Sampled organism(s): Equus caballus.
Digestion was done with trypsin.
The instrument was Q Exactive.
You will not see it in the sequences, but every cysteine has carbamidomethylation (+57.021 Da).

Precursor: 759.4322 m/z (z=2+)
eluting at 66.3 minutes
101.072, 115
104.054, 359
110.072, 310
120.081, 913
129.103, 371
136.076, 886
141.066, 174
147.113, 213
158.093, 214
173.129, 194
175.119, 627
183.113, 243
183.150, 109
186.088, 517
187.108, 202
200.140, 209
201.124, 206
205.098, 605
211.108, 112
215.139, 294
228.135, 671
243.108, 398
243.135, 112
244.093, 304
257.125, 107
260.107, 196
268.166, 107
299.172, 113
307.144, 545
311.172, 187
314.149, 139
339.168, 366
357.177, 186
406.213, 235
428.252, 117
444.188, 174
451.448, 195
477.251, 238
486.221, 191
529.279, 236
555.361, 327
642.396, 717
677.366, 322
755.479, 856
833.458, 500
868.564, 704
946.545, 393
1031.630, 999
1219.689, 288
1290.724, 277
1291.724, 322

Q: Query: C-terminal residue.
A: R, arginine.

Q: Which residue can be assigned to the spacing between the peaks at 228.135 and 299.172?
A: It works out to 71.037, which fits alanine (A) (residue mass 71.037).

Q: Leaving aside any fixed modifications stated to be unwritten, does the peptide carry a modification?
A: Negative.

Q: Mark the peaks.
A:
m/z 175.12: y_1 +R
m/z 555.36: y_5
m/z 642.40: y_6 +S
m/z 755.48: y_7 +L
m/z 868.56: y_8 +I
m/z 1031.63: y_9 +Y
m/z 1219.69: y_11 +GM
m/z 1290.72: y_12 +A
m/z 228.14: b_2 +IN
m/z 299.17: b_3 +A
m/z 158.09: y_1-NH3
m/z 211.11: b_2-NH3
m/z 339.17: b_4-NH3
m/z 200.14: a_2
m/z 173.13: internal LS-CO
m/z 183.11: internal LS-H2O
m/z 186.09: internal NA
m/z 201.12: internal LS
m/z 243.11: internal NAG
m/z 260.11: internal AGM
m/z 268.17: internal PAV
m/z 104.05: M immonium
m/z 136.08: Y immonium
m/z 1291.72: y_12 M+1

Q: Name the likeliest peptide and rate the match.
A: INAGMYILSPAVLR - 0.99
Probable co-eluting peptide: FGANAILGVSLAVCK [z=2] - y_1 147.11, b_2 205.10, y_2 307.14, y_3 406.21, y_4 477.25, y_6 677.37, y_8 833.46, y_9 946.55